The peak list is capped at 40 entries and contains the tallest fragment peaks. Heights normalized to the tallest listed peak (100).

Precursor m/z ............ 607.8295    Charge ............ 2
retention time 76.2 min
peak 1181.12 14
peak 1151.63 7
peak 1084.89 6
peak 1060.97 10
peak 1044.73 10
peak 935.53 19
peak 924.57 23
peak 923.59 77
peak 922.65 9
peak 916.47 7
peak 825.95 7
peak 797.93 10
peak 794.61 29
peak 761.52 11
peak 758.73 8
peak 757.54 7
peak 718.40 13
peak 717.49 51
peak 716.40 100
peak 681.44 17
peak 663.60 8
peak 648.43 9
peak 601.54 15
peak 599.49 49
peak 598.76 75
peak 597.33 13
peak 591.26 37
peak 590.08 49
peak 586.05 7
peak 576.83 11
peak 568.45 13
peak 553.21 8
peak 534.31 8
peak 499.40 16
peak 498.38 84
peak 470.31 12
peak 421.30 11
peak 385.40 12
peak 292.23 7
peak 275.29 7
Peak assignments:
568.45,y5
681.44,y6 +I
794.61,y7 +L
923.59,y8 +E
292.23,b2 +YQ
421.30,b3 +E
534.31,b4 +L
761.52,b6 +IN
663.60,y6-H2O
275.29,b2-NH3
598.76,parent-H2O²⁺
924.57,y8 isotope
Proposed peptide: YQELINDIAK[Label:13C(6)15N(2)]
ID confidence: very strong, 99%
Close rivals: none
Formula: C48[13C]6H87N11[15N]2O18 | Theoretical neutral mass: 1213.6434 Da | Mass error: +0.9 ppm | Explained intensity: 32% | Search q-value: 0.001 | Protein's organism: Mus musculus | Measured neutral mass: 1213.644 Da | Residues whose order the peaks leave open: Y1-Q2, D7-K10

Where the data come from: Biological source: Mus musculus. Sample details: strain: MIN6; material: cell lysate; treatment: RNA pull-down; bait: Pax6os1 (heavy) mixed with Slc16a1 3' UTR control (light). Protein cleavage by trypsin. Acquisition: CID on Orbitrap Fusion. Fragments were measured at unit resolution, so match them within 0.5 m/z.